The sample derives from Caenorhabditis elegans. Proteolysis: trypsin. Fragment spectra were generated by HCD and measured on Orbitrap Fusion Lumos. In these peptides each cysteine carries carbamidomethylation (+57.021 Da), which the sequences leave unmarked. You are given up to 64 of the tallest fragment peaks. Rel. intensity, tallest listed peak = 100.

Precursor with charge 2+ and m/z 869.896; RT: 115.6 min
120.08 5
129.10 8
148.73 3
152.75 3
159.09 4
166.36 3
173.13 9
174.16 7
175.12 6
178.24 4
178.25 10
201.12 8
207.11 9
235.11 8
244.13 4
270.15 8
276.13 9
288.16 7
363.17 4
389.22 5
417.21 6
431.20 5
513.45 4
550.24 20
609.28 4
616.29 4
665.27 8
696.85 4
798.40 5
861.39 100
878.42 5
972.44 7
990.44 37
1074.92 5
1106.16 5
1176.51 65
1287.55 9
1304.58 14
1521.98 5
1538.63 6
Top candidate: SLSFQWEPVDCSQR (very strong)
Elemental formula: C75H111N21O25S; Calculated mass: 1737.7781 Da; Organism: Caenorhabditis elegans; Residues whose order the peaks leave open: S1-L2, P8-V9, C11-Q13
Annotation:
120.08 5 F immonium
129.10 8 none
148.73 3 none
152.75 3 none
159.09 4 W immonium
166.36 3 none
173.13 9 a2
174.16 7 none
175.12 6 y1
178.24 4 none
178.25 10 none
201.12 8 b2
207.11 9 SF-CO internal
235.11 8 SF internal
244.13 4 none
270.15 8 b3-H2O
276.13 9 FQ internal
288.16 7 b3
363.17 4 SFQ internal
389.22 5 none
417.21 6 b4-H2O
431.20 5 y7++
513.45 4 none
550.24 20 y4
609.28 4 none
616.29 4 none
665.27 8 y5
696.85 4 none
798.40 5 none
861.39 100 y7
878.42 5 b7
972.44 7 y8-H2O
990.44 37 y8
1074.92 5 none
1106.16 5 none
1176.51 65 y9
1287.55 9 y10-NH3
1304.58 14 y10
1521.98 5 none
1538.63 6 none